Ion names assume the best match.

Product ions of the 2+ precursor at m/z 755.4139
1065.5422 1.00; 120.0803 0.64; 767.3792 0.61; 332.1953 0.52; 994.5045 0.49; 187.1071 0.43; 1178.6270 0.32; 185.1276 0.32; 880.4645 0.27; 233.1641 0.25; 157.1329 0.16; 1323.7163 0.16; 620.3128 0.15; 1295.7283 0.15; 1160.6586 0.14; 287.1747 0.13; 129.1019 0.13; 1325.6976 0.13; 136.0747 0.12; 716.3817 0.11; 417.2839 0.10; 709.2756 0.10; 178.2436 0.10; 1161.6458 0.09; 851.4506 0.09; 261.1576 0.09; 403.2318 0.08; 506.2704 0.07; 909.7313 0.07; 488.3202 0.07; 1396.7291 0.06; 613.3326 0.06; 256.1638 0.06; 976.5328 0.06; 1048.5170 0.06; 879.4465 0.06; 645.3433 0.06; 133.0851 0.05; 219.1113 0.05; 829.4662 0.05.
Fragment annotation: y2 +PA (187.1071), y4 +RY (506.2704), y5 +N (620.3128), y6 +F (767.3792), y7 +L (880.4645), y8 +N (994.5045), y9 +A (1065.5422), y10 +I (1178.6270), y11 +F (1325.6976), y12 +A (1396.7291), b2 +LA (185.1276), b3 +F (332.1953), b10 (1160.6586), b11 +Y (1323.7163), y9-NH3 (1048.5170), b6-NH3 (613.3326), a2 (157.1329), a11 (1295.7283), internal-AF (219.1113), internal-FI-CO (233.1641), internal-FI (261.1576), internal-AFIA (403.2318), F immonium (120.0803), Y immonium (136.0747)
Proposed peptides:
#1 LAFIANLFNRYPA, probability 0.99
Precursor error: -0.5 ppm | Bond coverage: 11 of 12 | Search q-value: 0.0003 | Source protein: Plastin-2 (LCP1, P13796) | Protein positions: 364-376

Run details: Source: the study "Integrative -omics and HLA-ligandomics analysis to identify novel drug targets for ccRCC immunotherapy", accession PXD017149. Organism(s): Homo sapiens. The sample: material: tumor tissue; clinical group: clear cell renal cell carcinoma; extract: HLA class II peptides (Tü39 and L243 immunoprecipitation). There was no protease digestion in this experiment. MS instrument: LTQ Orbitrap | fragmentation: HCD.